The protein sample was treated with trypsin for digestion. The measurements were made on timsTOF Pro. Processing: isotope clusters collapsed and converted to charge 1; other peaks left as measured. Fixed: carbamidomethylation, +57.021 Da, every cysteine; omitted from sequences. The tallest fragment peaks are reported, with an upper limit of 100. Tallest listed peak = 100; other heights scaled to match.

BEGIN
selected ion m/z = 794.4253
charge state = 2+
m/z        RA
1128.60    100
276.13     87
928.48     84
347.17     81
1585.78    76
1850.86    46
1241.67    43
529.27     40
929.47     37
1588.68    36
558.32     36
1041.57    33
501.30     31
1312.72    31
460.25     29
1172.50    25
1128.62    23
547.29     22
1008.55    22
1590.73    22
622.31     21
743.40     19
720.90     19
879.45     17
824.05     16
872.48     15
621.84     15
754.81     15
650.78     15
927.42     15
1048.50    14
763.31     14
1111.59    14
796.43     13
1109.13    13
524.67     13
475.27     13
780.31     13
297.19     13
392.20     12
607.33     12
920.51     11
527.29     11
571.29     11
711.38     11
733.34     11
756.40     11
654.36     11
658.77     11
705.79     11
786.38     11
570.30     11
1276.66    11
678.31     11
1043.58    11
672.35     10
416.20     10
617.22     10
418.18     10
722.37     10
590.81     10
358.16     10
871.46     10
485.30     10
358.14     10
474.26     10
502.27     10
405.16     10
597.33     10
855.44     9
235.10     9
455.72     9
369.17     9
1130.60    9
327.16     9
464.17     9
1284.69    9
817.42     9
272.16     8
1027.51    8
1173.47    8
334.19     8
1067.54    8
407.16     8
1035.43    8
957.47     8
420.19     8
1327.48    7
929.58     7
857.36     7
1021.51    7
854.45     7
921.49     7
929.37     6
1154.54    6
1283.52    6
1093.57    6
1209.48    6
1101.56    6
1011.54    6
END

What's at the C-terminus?
K, lysine.

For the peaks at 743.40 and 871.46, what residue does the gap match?
The peaks are 128.06 apart, matching glutamine (Q) with residue mass 128.06.

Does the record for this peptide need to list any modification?
Modifications to report: none.

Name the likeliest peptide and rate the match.
1) FQAISLGQGQGPVASK (99%)

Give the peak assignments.
  1128.60 y12+
  276.13 b2+
  928.48 y10+
  347.17 b3+
  1241.67 y13+
  529.27 b5-H2O+
  558.32 y6+
  1041.57 y11+
  501.30 y5+
  1312.72 y14+
  460.25 b4+
  547.29 b5+
  743.40 y8+
  720.90 y15++
  1111.59 y12-NH3+
  871.46 y9+
  272.16 int. AIS
  854.45 y9-NH3+